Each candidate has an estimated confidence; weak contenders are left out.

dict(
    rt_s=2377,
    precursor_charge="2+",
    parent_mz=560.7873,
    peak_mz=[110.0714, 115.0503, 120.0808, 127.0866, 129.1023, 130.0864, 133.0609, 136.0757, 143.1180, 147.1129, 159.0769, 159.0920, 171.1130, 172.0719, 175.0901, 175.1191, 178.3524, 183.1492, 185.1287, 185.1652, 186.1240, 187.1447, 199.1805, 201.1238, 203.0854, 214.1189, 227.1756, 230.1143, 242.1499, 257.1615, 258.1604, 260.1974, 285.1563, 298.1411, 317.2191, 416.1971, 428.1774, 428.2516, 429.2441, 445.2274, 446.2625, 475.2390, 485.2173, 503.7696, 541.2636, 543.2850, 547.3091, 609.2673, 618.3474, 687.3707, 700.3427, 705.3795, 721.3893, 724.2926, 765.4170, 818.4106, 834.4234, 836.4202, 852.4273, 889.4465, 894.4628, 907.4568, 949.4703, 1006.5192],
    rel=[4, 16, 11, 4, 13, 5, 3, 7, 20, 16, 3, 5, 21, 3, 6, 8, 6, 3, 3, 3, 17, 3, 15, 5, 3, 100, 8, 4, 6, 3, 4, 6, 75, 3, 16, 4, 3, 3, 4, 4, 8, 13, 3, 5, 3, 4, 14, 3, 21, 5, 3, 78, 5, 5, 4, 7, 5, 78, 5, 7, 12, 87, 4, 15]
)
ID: (+43.01)-AVAMSATEGLK (0.85); something else (0.15)
Formula: C46H81N13O17S
Monoisotopic mass: 1119.5594 Da
Precursor error: +0.6 ppm
Backbone bonds with an ion: 10 of 10
Protein: ATP synthase subunit beta, chloroplastic (atpB, P19366)
Protein positions: 76-86
Order not shown by the fragments: none
Peak labels:
115.05  b1
129.10  y1-H2O
130.09  y1-NH3
143.12  int. VA-CO
147.11  y1
159.08  int. SA
171.11  int. VA
175.09  int. AM-CO
186.12  a2
203.09  int. AM
214.12  b2
257.16  a3
260.20  y2
285.16  b3
317.22  y3
416.20  b4
428.25  y4-H2O
445.23  y9-H2O²⁺
446.26  y4
485.22  b5-H2O
503.77  y10²⁺
547.31  y5
618.35  y6
687.37  y7-H2O
705.38  y7
818.41  y8-H2O
836.42  y8
889.45  y9-H2O
907.46  y9
1006.52  y10

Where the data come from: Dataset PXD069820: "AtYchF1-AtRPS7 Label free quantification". Source species: Arabidopsis thaliana. Conditions of this sample: material: whole seedlings; time: 11 days old. Digestion was done with trypsin. Run on Orbitrap Fusion Lumos, fragmented with HCD.